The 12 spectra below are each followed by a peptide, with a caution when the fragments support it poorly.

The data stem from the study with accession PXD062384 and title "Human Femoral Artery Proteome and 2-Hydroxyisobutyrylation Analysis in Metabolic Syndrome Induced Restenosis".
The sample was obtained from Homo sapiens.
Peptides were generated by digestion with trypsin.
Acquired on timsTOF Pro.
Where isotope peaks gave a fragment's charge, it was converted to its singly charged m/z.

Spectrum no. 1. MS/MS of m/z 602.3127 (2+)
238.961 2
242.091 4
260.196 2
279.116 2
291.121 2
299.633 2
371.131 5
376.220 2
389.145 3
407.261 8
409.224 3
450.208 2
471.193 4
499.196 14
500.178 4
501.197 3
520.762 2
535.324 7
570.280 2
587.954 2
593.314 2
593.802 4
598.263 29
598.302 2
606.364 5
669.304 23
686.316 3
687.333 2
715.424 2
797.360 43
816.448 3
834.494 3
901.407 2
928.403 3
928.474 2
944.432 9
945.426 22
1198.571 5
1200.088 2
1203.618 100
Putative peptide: QME[-18.0106]QVAQFLK, 70%
Explained peaks: 260.196 y2, 407.261 y3, 535.324 y4, 606.364 y5, 371.131 b3, 499.196 b4, 598.263 b5, 669.304 b6, 797.360 b7, 944.432 b8, 816.448 y7-NH3, 593.314 parent-H2O++, 593.802 parent-NH3++, 1203.618 parent

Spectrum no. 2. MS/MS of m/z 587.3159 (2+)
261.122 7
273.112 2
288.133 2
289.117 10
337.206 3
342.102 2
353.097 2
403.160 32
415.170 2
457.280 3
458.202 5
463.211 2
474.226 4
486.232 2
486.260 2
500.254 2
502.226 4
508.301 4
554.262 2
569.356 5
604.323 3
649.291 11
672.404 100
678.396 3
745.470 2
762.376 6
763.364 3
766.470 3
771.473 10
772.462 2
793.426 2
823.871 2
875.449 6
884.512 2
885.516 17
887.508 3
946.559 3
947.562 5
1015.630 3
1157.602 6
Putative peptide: [+26.0157]-DFNVPLSISR, 35%
Explained peaks: 672.404 y6, 771.473 y7, 885.516 y8, 289.117 b2, 403.160 b3, 502.226 b4, 261.122 a2

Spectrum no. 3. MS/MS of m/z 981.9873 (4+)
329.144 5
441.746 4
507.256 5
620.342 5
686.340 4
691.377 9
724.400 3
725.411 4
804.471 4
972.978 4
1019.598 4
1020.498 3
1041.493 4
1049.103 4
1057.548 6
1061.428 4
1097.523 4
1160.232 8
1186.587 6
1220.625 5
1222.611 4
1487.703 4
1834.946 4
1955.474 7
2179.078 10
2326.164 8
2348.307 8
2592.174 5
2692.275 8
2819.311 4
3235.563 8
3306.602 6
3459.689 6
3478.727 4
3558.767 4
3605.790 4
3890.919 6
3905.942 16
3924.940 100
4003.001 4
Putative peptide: YGVKPHDIFEANDLFENTNHTQVQSTLLALASMAK plus a sodium ion in place of a proton (+21.982 Da), site not determined, 40%
Explained peaks: 507.256 y5, 620.342 y6, 691.377 y7, 804.471 y8, 2179.078 y20, 2326.164 y21, 3605.790 y32, 1057.548 b9, 1186.587 b10, 686.340 b12++, 2692.275 b23, 3459.689 y31-H2O, 3558.767 b32-H2O, 3924.940 parent

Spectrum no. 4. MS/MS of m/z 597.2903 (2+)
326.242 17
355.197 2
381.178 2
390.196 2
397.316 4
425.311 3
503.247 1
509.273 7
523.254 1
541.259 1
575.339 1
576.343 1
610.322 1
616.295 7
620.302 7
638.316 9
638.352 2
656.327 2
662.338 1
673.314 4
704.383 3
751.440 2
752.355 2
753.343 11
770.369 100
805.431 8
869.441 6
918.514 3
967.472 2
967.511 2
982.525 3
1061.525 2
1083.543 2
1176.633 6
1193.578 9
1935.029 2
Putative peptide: DC[+57.0215]LTESN[+0.9840]LIK, 70%
Explained peaks: 575.339 y5, 704.383 y6, 805.431 y7, 918.514 y8, 1061.525 y9-NH3, 1193.578 parent

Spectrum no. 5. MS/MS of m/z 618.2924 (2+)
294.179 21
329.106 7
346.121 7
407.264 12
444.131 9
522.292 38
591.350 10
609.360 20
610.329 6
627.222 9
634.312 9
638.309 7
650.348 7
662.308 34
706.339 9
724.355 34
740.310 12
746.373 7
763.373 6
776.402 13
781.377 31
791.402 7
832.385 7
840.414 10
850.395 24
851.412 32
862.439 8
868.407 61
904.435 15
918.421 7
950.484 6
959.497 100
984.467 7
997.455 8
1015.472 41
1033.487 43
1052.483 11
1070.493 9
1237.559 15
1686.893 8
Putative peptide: TTPPVLDSDGSF, 90%
Specificity: one end was not made by the enzyme
Explained peaks: 627.222 y6, 740.310 y7, 1033.487 y10, 609.360 b6, 1070.493 b11, 918.421 y9-H2O, 1015.472 y10-H2O, 591.350 b6-H2O, 1052.483 b11-H2O, 294.179 int(PPV), 407.264 int(PPVL), 522.292 int(PPVLD)

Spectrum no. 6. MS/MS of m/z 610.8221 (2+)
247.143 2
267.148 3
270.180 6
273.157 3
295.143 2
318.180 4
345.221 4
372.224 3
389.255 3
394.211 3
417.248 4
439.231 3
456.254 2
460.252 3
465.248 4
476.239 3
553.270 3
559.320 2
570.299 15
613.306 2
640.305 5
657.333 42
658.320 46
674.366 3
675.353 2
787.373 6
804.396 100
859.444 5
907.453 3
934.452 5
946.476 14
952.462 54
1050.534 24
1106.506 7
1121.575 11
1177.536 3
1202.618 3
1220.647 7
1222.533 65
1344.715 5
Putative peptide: VAVFFSNT[-18.0106]PTR, 45% / VAVFFSNTPT[-18.0106]R, 45%
The doubt is over which residue is modified.
From protein: Collagen alpha-3(VI) chain (COL6A3, P12111)
Residues: 2511-2521
Protein's organism: Homo sapiens
Explained peaks (best match): 456.254 y4, 570.299 y5, 657.333 y6, 804.396 y7, 476.239 y8++, 1050.534 y9, 1121.575 y10, 270.180 b3, 417.248 b4, 439.231 y4-NH3, 553.270 y5-NH3, 640.305 y6-NH3, 787.373 y7-NH3, 934.452 y8-NH3, 389.255 a4, 1220.647 parent, 247.143 int(VF), 267.148 int(FF-CO), 295.143 int(FF), 318.180 int(AVF), 394.211 int(VFF), 465.248 int(AVFF)

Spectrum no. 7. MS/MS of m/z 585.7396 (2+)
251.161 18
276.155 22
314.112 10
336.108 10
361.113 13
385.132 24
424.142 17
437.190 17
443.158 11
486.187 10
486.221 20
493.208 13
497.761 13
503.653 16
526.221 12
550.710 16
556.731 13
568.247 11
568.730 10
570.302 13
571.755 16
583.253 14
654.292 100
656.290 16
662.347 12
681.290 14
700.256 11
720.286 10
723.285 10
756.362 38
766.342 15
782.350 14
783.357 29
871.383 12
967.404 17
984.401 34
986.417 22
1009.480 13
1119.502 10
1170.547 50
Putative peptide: GEDSQAFC[+57.0215]EK, 99%
From protein: Alpha-2-macroglobulin (A2M, P01023)
Residues: 280-289
Protein's organism: Homo sapiens
Specificity: one end was not made by the enzyme
Explained peaks: 276.155 y2, 583.253 y4, 654.292 y5, 782.350 y6, 984.401 y8

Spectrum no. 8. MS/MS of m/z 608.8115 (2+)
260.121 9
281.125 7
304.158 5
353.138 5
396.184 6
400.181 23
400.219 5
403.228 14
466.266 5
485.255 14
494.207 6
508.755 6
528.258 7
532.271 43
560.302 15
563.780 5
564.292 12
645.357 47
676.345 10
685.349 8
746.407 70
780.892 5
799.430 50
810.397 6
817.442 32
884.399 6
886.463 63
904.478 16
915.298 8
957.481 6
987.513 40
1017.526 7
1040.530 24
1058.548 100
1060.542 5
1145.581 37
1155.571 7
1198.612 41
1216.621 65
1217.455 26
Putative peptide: ASATS[-18.0106]ATLELDR, 60% / ASAT[-18.0106]SATLELDR, 20%
The doubt is over which residue is modified.
Explained peaks (best match): 403.228 y3, 532.271 y4, 645.357 y5, 746.407 y6, 817.442 y7, 886.463 y8, 987.513 y9, 1058.548 y10, 1145.581 y11, 400.181 b5, 685.349 b8, 799.430 y7-H2O, 400.219 y7-H2O++, 485.255 y9-H2O++, 1040.530 y10-H2O, 564.292 y11-H2O++, 1216.621 parent

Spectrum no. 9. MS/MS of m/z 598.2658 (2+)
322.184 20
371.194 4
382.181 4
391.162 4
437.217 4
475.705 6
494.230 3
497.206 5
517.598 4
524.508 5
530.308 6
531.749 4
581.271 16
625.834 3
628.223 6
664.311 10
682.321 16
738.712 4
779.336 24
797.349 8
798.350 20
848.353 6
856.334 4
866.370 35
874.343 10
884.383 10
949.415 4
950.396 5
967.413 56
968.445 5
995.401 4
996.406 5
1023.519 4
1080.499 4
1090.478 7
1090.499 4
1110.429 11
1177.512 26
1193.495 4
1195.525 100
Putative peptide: unassigned

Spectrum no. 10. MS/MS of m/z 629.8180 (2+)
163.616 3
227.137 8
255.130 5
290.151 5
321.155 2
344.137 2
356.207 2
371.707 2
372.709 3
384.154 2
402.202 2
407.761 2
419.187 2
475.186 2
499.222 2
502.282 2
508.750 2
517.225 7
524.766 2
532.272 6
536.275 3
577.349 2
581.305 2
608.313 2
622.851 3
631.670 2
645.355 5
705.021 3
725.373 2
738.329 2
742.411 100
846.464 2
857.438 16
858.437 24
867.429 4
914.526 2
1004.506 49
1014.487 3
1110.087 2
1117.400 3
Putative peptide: [+26.0157]-DLFDPIIEDR, 85%
From protein: Creatine kinase B-type (CKB, P12277)
Residues: 87-96
Protein's organism: Homo sapiens
Explained peaks: 290.151 y2, 419.187 y3, 532.272 y4, 645.355 y5, 742.411 y6, 371.707 y6++, 857.438 y7, 1004.506 y8, 255.130 b2, 402.202 b3, 517.225 b4, 725.373 y6-NH3, 499.222 b4-H2O, 227.137 a2

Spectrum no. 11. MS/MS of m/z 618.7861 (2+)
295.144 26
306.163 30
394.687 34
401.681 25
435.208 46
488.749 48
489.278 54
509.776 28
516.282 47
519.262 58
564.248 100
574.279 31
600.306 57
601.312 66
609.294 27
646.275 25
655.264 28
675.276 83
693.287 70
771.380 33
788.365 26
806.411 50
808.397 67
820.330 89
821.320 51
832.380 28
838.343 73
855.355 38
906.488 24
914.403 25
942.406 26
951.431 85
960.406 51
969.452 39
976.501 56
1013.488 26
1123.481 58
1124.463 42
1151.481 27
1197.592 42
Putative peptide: no peptide assigned

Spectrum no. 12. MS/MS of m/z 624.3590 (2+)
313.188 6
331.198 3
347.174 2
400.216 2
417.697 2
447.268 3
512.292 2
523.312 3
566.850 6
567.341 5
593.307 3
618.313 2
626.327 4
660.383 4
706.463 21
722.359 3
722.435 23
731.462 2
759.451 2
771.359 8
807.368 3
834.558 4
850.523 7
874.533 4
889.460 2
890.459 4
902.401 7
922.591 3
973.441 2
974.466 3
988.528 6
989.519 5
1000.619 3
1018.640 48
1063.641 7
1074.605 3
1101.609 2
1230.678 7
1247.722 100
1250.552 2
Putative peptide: NN[+0.9840]PSKPLHVIK, 65% / N[+0.9840]NPSKPLHVIK, 35%
The doubt is over which residue is modified.
From protein: WD repeat-containing protein 1 (WDR1, O75083)
Residues: 307-317
Protein's organism: Homo sapiens
Explained peaks (best match): 706.463 y6, 834.558 y7, 1018.640 y9, 567.341 y10++, 889.460 b8, 988.528 b9, 1101.609 b10, 1000.619 y9-H2O, 1247.722 parent, 313.188 int(PSK), 660.383 int(PSKPLH)